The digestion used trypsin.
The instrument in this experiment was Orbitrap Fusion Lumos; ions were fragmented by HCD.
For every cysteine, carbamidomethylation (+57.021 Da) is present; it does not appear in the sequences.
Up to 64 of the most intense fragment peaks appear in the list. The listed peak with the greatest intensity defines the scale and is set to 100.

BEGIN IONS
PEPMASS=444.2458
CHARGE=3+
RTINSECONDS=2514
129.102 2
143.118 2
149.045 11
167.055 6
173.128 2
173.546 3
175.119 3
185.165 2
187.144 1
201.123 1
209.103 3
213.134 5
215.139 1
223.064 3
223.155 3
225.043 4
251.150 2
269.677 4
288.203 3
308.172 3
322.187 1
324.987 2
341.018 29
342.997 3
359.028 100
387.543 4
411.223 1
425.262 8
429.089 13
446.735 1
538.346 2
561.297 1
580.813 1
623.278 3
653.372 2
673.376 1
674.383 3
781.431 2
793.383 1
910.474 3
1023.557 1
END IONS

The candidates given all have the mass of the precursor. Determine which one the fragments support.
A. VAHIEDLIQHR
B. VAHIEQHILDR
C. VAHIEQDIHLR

Which one? C, VAHIEQDIHLR. The counts of b and y ions that match are 6 for A, 7 for B and 13 for C.

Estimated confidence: 0.99
Assignments:
143.118,a2
175.119,y1
213.134,y3++
269.677,y4++
288.203,y2
308.172,b3
387.543,y9+++
411.223,y10+++
425.262,y3
446.735,y7-H2O++
538.346,y4
580.813,y9++
653.372,y5
781.431,y6
793.383,b7
910.474,y7
1023.557,y8